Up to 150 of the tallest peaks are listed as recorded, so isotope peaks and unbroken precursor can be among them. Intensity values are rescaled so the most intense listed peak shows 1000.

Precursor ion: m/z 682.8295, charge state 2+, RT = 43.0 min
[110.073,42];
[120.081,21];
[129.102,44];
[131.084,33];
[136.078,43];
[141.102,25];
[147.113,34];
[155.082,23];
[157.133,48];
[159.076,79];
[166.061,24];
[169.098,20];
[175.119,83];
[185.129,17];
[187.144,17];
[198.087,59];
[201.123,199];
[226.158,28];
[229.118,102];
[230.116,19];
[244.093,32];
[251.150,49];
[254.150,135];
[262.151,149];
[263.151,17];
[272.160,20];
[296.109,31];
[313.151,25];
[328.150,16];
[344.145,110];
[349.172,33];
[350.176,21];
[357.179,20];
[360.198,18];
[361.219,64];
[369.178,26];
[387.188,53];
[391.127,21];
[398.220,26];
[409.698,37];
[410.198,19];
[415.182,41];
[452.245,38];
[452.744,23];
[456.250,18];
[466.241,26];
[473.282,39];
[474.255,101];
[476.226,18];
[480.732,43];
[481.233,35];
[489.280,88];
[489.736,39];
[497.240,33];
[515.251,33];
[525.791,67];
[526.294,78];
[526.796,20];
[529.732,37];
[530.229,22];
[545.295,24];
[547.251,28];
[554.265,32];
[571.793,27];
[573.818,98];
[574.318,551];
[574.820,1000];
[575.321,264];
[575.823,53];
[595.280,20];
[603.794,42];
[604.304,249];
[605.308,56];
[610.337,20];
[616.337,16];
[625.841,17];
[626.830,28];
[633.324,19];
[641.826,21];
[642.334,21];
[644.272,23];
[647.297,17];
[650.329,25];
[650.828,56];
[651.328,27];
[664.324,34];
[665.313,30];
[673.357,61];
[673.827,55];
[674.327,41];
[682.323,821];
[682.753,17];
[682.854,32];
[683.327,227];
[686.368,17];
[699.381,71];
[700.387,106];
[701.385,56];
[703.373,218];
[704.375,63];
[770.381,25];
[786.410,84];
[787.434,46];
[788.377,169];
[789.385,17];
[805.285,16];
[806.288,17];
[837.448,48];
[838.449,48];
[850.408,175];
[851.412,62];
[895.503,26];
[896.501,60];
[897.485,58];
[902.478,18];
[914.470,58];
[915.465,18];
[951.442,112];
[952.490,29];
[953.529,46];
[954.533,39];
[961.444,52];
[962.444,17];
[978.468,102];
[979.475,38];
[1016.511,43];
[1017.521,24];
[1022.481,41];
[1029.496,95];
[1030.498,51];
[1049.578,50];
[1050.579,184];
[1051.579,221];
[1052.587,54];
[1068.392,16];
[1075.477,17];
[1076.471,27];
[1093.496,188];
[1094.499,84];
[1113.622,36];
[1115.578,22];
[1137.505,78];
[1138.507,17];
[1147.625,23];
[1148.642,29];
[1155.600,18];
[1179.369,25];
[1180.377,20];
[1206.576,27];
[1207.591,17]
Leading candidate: GTLDQM(ox)VDQVSR 99%
Formula: C54H93N17O22S | Monoisotopic mass: 1363.6402 Da | Precursor error: +3.1 ppm | Explained intensity: 29% | Bonds covered: 10 of 11 | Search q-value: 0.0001 | Source protein: Kynurenine formamidase (Afmid, M0RC77) | Observed mass: 1363.644 Da | Residues the ladder does not order: G1-T2
Assignments: 131.08 [a2], 159.08 [b2], 175.12 [y1], 254.15 [b3-H2O], 262.15 [y2], 272.16 [b3], 357.18 [int. LDQ], 361.22 [y3], 369.18 [b4-H2O], 387.19 [b4], 391.13 [int. DQM(ox)], 480.73 [y8-H2O^2+], 481.23 [y8-H2O^2+ isotope], 489.28 [y4], 489.74 [y8^2+], 497.24 [b5-H2O], 515.25 [b5], 547.25 [y9^2+], 571.79 [y10-CH4SO^2+], 595.28 [y10-NH3^2+], 603.79 [y10^2+], 604.30 [y5], 605.31 [y5 isotope], 644.27 [b6-H2O], 650.83 [precursor-CH4SO^2+], 651.33 [precursor-CH4SO^2+ isotope], 673.83 [precursor-H2O^2+], 674.33 [precursor-H2O^2+ isotope], 703.37 [y6], 704.38 [y6 isotope], 786.41 [y7-CH4SO], 850.41 [y7], 851.41 [y7 isotope], 914.47 [y8-CH4SO], 915.47 [y8-CH4SO isotope], 961.44 [y8-NH3], 962.44 [y8-NH3 isotope], 978.47 [y8], 979.48 [y8 isotope], 1029.50 [y9-CH4SO], 1030.50 [y9-CH4SO isotope], 1075.48 [y9-H2O], 1076.47 [y9-NH3], 1093.50 [y9], 1094.50 [y9 isotope], 1206.58 [y10]
Probable co-eluting peptide: GSAPPGPVPEGQIR, 2+, precursor 681.36. Ions: 313.15 [b4], 473.28 [y4], 699.38 [y6], 895.50 [y8], 1049.58 [y10]

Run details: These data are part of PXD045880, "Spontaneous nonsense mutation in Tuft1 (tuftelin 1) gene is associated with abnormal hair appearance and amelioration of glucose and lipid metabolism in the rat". This one is from Rattus norvegicus. Sample details: strain: BXH6 recombinant inbred; material: liver; genotype: Tuft1 nonsense mutant. The peptides result from digestion with trypsin. Note that the data were acquired on Orbitrap Exploris 480 with HCD fragmentation.